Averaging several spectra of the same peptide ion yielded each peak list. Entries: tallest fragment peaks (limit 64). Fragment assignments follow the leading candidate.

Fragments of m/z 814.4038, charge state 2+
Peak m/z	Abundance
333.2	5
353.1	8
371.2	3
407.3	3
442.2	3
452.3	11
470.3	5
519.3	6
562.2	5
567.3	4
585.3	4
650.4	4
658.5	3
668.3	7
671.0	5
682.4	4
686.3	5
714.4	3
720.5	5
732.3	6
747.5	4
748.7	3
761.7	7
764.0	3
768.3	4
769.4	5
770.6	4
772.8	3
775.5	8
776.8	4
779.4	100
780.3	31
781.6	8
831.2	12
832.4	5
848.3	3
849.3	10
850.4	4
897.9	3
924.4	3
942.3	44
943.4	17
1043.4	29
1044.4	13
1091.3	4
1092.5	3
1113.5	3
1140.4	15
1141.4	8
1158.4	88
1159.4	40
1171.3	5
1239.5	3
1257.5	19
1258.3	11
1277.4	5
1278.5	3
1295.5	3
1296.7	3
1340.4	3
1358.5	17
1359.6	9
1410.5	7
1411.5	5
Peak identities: y6+ = 779.4, y9+ = 1158.4, y7+ = 942.3, y9+ M+1 = 1159.4, y6+ M+1 = 780.3, y8+ = 1043.4, y10+ = 1257.5, y11+ = 1358.5, y7+ M+1 = 943.4, y9-H2O+ = 1140.4, y8+ M+1 = 1044.4, b8-H2O+ = 831.2, y10+ M+1 = 1258.3, b5-H2O+ = 452.3, b8+ = 849.3, y11+ M+1 = 1359.6, b4-H2O+ = 353.1, b12+ = 1410.5, b7-H2O+ = 668.3, y4+ = 519.3, b5+ = 470.3, b12+ M+1 = 1411.5, y3+ = 333.2, b7+ = 686.3, b6-H2O+ = 567.3, b6+ = 585.3, b8+ M+1 = 850.4, b11+ = 1295.5, y10-H2O+ = 1239.5, y7-H2O+ = 924.4, b4+ = 371.2, a5+ = 442.2, b11+ M+1 = 1296.7
First choice: LGVTVDTYPYWDAK 0.99
PTMs: none
Matched intensity: 80%
Protein match: Aspartate aminotransferase, cytoplasmic (aat2, O42652)
Residues: 148-161

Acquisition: Derived from Schizosaccharomyces pombe. Frag. method: CID. Low-resolution MS/MS; allow 0.5 m/z on fragment masses.